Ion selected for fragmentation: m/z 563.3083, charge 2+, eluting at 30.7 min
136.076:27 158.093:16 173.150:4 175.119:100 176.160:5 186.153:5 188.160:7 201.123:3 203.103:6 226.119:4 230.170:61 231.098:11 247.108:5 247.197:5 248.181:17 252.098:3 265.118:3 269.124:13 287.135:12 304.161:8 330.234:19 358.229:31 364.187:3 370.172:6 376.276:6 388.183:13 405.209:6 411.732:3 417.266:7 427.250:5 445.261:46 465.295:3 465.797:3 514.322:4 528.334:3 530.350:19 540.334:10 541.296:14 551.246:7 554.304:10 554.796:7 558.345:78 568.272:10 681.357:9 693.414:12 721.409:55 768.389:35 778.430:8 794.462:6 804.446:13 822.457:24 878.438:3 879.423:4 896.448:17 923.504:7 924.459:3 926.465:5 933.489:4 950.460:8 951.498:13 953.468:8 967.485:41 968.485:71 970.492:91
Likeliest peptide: (tmt)-QSIYTER
Estimated confidence: 0.65
Runners-up: (tmt)-QISYTER, 0.05
Observed mass: 1124.602 Da
Identified fragments, taking the likeliest candidate:
175.119  y1
304.161  y2
405.209  y3
568.272  y4
681.357  y5
768.389  y6
358.229  b1
445.261  b2
558.345  b3
721.409  b4
822.457  b5
951.498  b6
158.093  y1-NH3
287.135  y2-NH3
388.183  y3-NH3
551.246  y4-NH3
427.250  b2-H2O
540.334  b3-H2O
804.446  b5-H2O
933.489  b6-H2O
330.234  a1
417.266  a2
530.350  a3
693.414  a4
794.462  a5
923.504  a6
554.304  prec-H2O^2
554.796  prec-NH3^2
201.123  internal SI
203.103  internal TE-CO
231.098  internal TE
247.108  internal YT-H2O
265.118  internal YT
364.187  internal SIY
136.076  imm Y
230.170  intact tag

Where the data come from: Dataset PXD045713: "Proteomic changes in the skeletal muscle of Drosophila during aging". Species of origin: Drosophila melanogaster. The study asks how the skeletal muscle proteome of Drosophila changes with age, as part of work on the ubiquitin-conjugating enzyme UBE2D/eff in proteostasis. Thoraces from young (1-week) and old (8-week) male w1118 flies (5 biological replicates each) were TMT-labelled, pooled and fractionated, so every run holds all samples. Sample conditions: run type: fraction series; strain: w1118; material: thorax (skeletal muscle), male; mixed conditions: age 1 week and 8 weeks; fraction: 12. For digestion, trypsin was used. Instrument and fragmentation method: Orbitrap Fusion, HCD.